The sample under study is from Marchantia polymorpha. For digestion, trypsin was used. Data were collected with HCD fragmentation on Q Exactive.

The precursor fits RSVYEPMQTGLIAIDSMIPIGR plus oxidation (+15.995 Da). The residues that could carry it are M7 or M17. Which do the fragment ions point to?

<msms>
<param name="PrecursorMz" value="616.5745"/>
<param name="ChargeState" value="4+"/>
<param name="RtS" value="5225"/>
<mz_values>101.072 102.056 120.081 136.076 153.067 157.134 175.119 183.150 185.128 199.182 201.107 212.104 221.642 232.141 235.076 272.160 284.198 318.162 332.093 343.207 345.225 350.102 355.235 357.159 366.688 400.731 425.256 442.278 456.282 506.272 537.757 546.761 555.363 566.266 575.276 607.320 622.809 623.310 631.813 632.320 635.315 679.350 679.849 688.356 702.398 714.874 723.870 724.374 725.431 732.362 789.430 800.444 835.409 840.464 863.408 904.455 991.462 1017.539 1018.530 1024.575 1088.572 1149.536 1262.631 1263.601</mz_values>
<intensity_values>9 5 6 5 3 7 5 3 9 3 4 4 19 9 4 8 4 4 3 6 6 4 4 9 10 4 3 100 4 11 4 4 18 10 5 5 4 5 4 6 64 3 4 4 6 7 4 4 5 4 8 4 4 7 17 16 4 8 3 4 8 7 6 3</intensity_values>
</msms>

The observation of y_7+ at 789.430, b_7+ at 863.408 and y_8+ at 904.455 is consistent with M17 and inconsistent with M7. RSVYEPMQTGLIAIDSM[+15.9949]IPIGR, with M17 as the site.

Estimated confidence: 99%
Peak annotations: 175.119 [y_1+ +R], 232.141 [y_2+ +G], 345.225 [y_3+ +I], 442.278 [y_4+ +P], 221.642 [y_4++], 555.363 [y_5+ +I], 702.398 [y_6+ +M[+15.9949]], 789.430 [y_7+ +S], 904.455 [y_8+ +D], 1017.539 [y_9+ +I], 1088.572 [y_10+ +A], 343.207 [b_3+ +RSV], 506.272 [b_4+ +Y], 635.315 [b_5+ +E], 318.162 [b_5++], 732.362 [b_6+ +P], 366.688 [b_6++], 863.408 [b_7+ +M], 991.462 [b_8+ +Q], 546.761 [b_9++ +T], 1149.536 [b_10+ +G], 575.276 [b_10++], 1262.631 [b_11+ +L], 631.813 [b_11++], 688.356 [b_12++ +I], 723.870 [b_13++ +A], 725.431 [y_7-CH4SO+], 840.464 [y_8-CH4SO+], 1024.575 [y_10-CH4SO+], 537.757 [b_9-H2O++], 566.266 [b_10-H2O++], 622.809 [b_11-H2O++], 679.350 [b_12-H2O++], 679.849 [b_12-NH3++], 714.874 [b_13-H2O++], 607.320 [a_5+], 835.409 [a_7+], 157.134 [internal IA-CO], 185.128 [internal IA], 235.076 [internal SM[+15.9949]], 272.160 [internal TGL], 284.198 [internal GLI], 332.093 [internal DSM[+15.9949]-H2O], 350.102 [internal DSM[+15.9949]], 355.235 [internal GLIA], 357.159 [internal PMQ], 101.072 [Q immonium], 102.056 [E immonium], 136.076 [Y immonium], 623.310 [b_11-H2O++ iso1], 632.320 [b_11++ iso1], 724.374 [b_13++ iso1]